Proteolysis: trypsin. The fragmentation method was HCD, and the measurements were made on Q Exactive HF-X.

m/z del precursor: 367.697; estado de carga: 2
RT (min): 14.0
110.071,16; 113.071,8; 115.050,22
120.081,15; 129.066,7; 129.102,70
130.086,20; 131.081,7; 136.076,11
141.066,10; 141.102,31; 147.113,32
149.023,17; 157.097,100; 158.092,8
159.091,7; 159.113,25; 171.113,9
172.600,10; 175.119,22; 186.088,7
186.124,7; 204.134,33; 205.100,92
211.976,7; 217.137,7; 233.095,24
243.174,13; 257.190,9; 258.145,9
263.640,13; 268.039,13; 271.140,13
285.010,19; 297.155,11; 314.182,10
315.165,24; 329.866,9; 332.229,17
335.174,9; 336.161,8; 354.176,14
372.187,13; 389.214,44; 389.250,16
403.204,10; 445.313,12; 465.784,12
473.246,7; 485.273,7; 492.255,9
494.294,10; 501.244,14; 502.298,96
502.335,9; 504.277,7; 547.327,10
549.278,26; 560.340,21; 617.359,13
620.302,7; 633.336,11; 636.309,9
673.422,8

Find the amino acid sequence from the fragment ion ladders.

The precursor, m/z 367.697 with charge state 2+, has neutral mass 733.379 Da.

y ladder, starting at 19.018 for water plus a proton, read from the C-terminus:
y1 147.113: +128.095 = K
y2 204.134: +57.021 = G
y4 389.214: +185.080 = a gap that fits A + N, or G + Q (order open)
y5 502.298: +113.084 = L/I
y6 633.336: +131.038 = M
Interval from the last y ion to the full peptide (MH+): 101.05 = T

b ladder, starting at 1.007 for a proton, read from the N-terminus:
b2 233.095: +232.088 = a gap that fits M + T (order open)
b4 403.204: +170.109 = a gap that fits A + V, or G + L/I (order open)
Remaining mass between the last b ion and MH+ - H2O: 313.17 = an unassigned stretch

Given the precursor mass, the b ion at 403.204 and the y ion at 389.214 break bonds that are 57.02 apart: G
Given the precursor mass, the b ion at 403.204 and the y ion at 204.134 break bonds that are 128.06 apart: Q

Sequence matched: TMLGQGK (theoretical mass 733.379 Da). Note that the steps do not separate L from I.

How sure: secure, 99%
Matched peaks: y_1-H2O at 129.102, y_1-NH3 at 130.086, y_1 at 147.113, y_2-H2O at 186.124, y_2 at 204.134, a_2 at 205.100, b_2 at 233.095, y_3-H2O at 314.182, y_3-NH3 at 315.165, y_4-NH3 at 372.187, y_4 at 389.214, b_4 at 403.204, y_5-NH3 at 485.273, y_5 at 502.298, y_6 at 633.336